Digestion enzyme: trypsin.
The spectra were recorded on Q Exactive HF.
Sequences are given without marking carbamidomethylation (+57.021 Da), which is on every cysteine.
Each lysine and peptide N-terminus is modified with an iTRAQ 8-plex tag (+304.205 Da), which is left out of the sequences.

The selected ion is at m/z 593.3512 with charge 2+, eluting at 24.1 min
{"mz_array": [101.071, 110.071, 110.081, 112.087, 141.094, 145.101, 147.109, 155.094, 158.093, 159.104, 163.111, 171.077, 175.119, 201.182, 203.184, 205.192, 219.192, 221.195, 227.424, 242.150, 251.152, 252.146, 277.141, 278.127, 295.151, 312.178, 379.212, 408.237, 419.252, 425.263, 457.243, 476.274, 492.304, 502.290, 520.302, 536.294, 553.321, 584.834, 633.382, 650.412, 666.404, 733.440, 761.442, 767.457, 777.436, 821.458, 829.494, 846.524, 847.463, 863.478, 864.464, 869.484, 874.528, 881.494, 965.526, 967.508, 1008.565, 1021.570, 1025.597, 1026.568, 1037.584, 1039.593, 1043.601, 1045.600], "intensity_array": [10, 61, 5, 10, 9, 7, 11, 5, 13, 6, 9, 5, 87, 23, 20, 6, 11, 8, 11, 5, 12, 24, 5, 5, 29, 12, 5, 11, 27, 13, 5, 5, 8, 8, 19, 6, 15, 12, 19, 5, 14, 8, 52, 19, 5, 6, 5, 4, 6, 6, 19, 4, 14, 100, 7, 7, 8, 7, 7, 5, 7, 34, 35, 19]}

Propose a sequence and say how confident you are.
1. NTLQLHR	99%

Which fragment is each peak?
175.119 is y1, 312.178 is y2, 425.263 is y3, 553.321 is y4, 666.404 is y5, 767.457 is y6, 419.252 is b1, 520.302 is b2, 633.382 is b3, 761.442 is b4, 874.528 is b5, 158.093 is y1-17, 295.151 is y2-17, 408.237 is y3-17, 536.294 is y4-17, 502.290 is b2-18, 492.304 is a2, 584.834 is p-17^2, 242.150 is LQ internal, 251.152 is LH internal, 101.071 is Q immonium, 110.071 is H immonium, 112.087 is R-17 immonium